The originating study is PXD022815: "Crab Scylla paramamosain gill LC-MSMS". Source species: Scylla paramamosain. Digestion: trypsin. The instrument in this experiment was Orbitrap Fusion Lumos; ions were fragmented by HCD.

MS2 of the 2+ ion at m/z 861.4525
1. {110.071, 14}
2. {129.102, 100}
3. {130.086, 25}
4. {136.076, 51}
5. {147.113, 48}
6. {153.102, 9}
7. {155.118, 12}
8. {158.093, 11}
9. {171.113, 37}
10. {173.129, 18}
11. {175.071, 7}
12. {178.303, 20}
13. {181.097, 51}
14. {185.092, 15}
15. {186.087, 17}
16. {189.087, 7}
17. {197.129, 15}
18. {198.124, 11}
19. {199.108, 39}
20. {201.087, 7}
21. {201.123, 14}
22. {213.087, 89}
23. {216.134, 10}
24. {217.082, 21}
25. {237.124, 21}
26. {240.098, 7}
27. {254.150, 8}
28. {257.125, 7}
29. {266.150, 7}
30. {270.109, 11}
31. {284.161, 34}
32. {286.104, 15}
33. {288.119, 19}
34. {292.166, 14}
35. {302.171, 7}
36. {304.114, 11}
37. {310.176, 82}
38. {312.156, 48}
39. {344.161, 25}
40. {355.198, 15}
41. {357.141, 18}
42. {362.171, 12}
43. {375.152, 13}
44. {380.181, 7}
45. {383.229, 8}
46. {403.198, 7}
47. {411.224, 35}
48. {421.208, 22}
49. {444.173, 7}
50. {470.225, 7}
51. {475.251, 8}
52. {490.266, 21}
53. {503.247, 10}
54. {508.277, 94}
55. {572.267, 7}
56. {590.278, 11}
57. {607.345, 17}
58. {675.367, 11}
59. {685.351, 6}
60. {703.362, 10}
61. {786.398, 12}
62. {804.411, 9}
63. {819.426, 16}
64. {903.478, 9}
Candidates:
#1 KSSEASITVPDVPTYK: high
Intensity explained: 63%
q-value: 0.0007
Stretches of unproven order: K1-S2, S3-A5, P10-D11
Matched peaks: {"y1-H2O": 129.102, "y4": 508.277, "y2": 310.176, "imm. Y": 136.076, "internal VPD": 312.156, "y1": 147.113, "b2-NH3": 199.108, "y3": 411.224, "internal SIT-H2O": 284.161, "y1-NH3": 130.086, "internal PTY-H2O": 344.161, "y4-H2O": 490.266, "internal SEA": 288.119, "y5": 607.345, "y7": 819.426, "internal SSE-H2O": 286.104, "y2-H2O": 292.166, "internal SSEA": 375.152, "b8-H2O": 786.398, "internal PTY": 362.171, "b2-H2O": 198.124, "internal SSE": 304.114, "internal SEA-H2O": 270.109, "b6": 590.278, "a7": 675.367, "b2": 216.134, "b7": 703.362, "b5": 503.247, "b9": 903.478, "b8": 804.411, "a5": 475.251, "internal SIT": 302.171, "b6-H2O": 572.267, "b7-H2O": 685.351}